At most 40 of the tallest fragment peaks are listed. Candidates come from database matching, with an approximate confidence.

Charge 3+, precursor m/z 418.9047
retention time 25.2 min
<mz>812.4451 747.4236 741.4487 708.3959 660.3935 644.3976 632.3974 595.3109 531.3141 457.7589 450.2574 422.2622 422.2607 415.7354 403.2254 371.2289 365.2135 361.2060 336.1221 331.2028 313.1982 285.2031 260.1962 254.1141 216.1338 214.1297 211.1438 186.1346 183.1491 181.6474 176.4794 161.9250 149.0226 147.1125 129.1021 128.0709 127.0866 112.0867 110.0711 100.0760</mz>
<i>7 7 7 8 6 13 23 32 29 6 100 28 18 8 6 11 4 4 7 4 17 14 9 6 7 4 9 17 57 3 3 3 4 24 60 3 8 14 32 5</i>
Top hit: [Carbamidomethyl]-RVHPISTM[Oxidation]IK (prob. 45%) / [Carbamidomethyl]-RVHPISTM[Oxidation]LK (prob. 45%)
These differ only by I and L, which have the same mass.
Measured neutral mass: 1253.692 Da
Annotated peaks (top candidate): b3 450.2574; y1-18 129.1021; internal PI-28 183.1491; y5 595.3109; immonium H 110.0711; y5-64 531.3141; a3 422.2622; y1 147.1125; a5 632.3974; a1 186.1346; b2 313.1982; immonium R-17 112.0867; a2 285.2031; y6-64 644.3976; y7-64^2 371.2289; y2 260.1962; internal PI 211.1438; y6 708.3959; b7-18^2 415.7354; internal STM[Oxidation] 336.1221; b6 747.4236; y7-64 741.4487; b5 660.3935; y7^2 403.2254; b6-18^2 365.2135; b1 214.1297

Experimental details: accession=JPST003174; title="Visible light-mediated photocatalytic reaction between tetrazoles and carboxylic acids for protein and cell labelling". Digestion was done with trypsin. Fragmentation by HCD.